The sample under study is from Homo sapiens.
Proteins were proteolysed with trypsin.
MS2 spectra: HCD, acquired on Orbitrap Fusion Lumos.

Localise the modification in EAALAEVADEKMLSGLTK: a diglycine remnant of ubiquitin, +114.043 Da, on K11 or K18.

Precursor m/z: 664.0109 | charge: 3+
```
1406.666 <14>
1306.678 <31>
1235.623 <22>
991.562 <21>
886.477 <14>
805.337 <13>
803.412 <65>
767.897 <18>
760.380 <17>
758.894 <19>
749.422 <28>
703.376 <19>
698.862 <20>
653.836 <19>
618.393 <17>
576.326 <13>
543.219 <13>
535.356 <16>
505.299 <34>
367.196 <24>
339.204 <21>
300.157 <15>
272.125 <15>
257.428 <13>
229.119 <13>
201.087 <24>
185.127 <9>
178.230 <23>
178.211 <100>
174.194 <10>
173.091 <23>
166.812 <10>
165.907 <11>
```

What is seen for y5 at 505.299, y6 at 618.393 and y7 at 749.422 fits K11 and does not fit K18. Answer: K11 (EAALAEVADEK[+114.0429]MLSGLTK).

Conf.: 0.99
Labelled peaks: 505.30 -> y5 | 618.39 -> y6 | 749.42 -> y7 | 991.56 -> y8 | 1235.62 -> y10 | 1306.68 -> y11 | 653.84 -> y11^2+ | 703.38 -> y12^2+ | 767.90 -> y13^2+ | 803.41 -> y14^2+ | 201.09 -> b2 | 272.13 -> b3 | 758.89 -> y13-H2O^2+ | 886.48 -> y16-H2O^2+ | 367.20 -> b4-H2O | 173.09 -> a2 | 185.13 -> int AL | 229.12 -> int EV | 300.16 -> int AEV